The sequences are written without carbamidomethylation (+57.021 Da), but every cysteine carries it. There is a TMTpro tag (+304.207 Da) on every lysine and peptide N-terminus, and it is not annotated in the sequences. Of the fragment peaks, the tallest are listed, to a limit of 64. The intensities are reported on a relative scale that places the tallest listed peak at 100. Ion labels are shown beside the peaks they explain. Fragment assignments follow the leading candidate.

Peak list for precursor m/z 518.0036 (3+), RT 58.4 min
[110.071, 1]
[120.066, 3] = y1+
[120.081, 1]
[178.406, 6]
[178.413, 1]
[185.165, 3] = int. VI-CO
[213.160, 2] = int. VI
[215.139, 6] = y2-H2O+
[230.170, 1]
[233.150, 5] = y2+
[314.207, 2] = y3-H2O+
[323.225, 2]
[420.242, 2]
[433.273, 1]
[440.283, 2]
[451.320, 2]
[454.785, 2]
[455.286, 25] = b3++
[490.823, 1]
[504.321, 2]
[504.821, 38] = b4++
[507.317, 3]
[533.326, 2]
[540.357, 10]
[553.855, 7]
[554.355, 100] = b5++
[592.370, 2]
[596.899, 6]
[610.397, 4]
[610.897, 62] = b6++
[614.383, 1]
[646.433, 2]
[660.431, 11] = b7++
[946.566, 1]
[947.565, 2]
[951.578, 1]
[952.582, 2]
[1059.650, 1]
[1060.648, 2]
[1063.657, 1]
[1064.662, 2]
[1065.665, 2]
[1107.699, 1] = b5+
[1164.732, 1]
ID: KGDVVIVLT
Chance of being right: 0.99
Modifications: only the fixed ones | Formula: C59[13C]14H128N12[15N]4O19 | Calculated mass: 1550.9893 Da | Explained intensity: 77% | Cleavages seen: 6 of 8 | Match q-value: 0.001 | Protein match: Pyruvate kinase PKM (PKM, P14618) | Protein positions: 505-513 | Species: Homo sapiens | Observed mass: 1550.989 Da | Termini: one end was not made by the enzyme

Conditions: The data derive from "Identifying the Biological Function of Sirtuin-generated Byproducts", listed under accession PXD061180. The sample is from Homo sapiens. Sample conditions: strain: HCT116; material: cell lysate; extract: soluble fraction after 48-58 °C heat gradient; multiplexed treatments: water control, O-acetyl-ADP-ribose, ADP-ribose, nicotinamide, NAD, AMP (1 mM each). Enzyme: trypsin. For these measurements the instrument was Orbitrap Fusion Lumos and fragmentation was done by HCD.